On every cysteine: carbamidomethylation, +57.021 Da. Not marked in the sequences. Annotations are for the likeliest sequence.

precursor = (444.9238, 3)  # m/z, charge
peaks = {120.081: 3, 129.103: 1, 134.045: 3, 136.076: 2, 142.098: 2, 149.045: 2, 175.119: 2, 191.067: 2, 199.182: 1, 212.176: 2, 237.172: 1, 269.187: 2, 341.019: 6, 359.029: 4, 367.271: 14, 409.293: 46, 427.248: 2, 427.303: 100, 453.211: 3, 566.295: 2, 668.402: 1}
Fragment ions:
175.119 → y1
453.211 → y3
566.295 → y4
668.402 → b6
136.076 → immonium Y
Matches: {"KPLTLDVIYDR": 0.90}
Chemical formula: C61H101N15O18
Mass error: +3.5 ppm
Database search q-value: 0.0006
Residues the ladder does not order: K1-D6, Y9-D10

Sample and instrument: organism=Arabidopsis thaliana. The study asks how state transitions affect thylakoid protein turnover in Arabidopsis. In vivo 15N labelling was used to measure turnover rates in wild type Col-0 and in stn7-1 and tap38-1 knockout mutants, which are locked in State I and State II respectively. Only two wild-type runs, at labelling time points T0 and T1, are present here. Sample details: strain: Col-0; genotype: wild type; treatment: 15N metabolic labelling. Peptides were produced with trypsin as the protease. The spectra come from Orbitrap Exploris 240, and fragmentation was by HCD.